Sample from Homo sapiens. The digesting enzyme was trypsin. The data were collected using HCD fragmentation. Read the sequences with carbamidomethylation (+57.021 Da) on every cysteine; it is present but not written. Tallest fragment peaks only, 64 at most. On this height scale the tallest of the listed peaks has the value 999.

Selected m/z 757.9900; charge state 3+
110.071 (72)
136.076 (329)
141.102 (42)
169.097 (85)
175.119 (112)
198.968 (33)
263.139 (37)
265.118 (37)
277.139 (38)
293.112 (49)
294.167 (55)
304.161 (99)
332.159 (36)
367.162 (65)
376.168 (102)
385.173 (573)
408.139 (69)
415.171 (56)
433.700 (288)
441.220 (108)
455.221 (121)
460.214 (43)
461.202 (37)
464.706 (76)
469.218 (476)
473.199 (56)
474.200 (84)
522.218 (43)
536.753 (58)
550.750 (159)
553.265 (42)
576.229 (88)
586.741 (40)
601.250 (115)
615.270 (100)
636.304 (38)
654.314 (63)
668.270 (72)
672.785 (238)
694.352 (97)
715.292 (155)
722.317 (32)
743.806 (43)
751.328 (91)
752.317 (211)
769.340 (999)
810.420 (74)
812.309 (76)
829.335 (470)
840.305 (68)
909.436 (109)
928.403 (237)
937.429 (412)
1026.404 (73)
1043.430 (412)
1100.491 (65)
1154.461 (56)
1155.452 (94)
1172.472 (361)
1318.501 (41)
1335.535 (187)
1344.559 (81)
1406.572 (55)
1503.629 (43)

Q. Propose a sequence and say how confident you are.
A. HRCVTDPAYEDVNNCHER - 0.99

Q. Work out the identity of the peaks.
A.
- y1, 175.119
- y2, 304.161
- y3, 441.220
- y4, 601.250
- y5, 715.292
- y6, 829.335
- y6++, 415.171
- y7, 928.403
- y7++, 464.706
- y8, 1043.430
- y8++, 522.218
- y9, 1172.472
- y9++, 586.741
- y10, 1335.535
- y10++, 668.270
- y11, 1406.572
- y12, 1503.629
- y12++, 752.317
- b2, 294.167
- b4, 553.265
- b4++, 277.139
- b5, 654.314
- b6, 769.340
- b6++, 385.173
- b7++, 433.700
- b8, 937.429
- b8++, 469.218
- b9, 1100.491
- b9++, 550.750
- b10++, 615.270
- b11, 1344.559
- b11++, 672.785
- b12++, 722.317
- y6-NH3, 812.309
- y8-NH3, 1026.404
- y9-H2O, 1154.461
- y9-NH3, 1155.452
- y10-NH3, 1318.501
- y12-NH3++, 743.806
- b5-H2O, 636.304
- b6-H2O, 751.328
- b6-H2O++, 376.168
- b8-H2O++, 460.214
- a8, 909.436
- internal-PA-CO, 141.102
- internal-PA, 169.097
- internal-YE-CO, 265.118
- internal-YE, 293.112
- internal-PAY, 332.159
- internal-YED, 408.139
- internal-PAYE, 461.202
- internal-PAYED, 576.229
- imm(H), 110.071
- imm(Y), 136.076

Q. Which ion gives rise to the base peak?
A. m/z 769.340: b6, the first 6 residues (HRCVTD), charge 1+.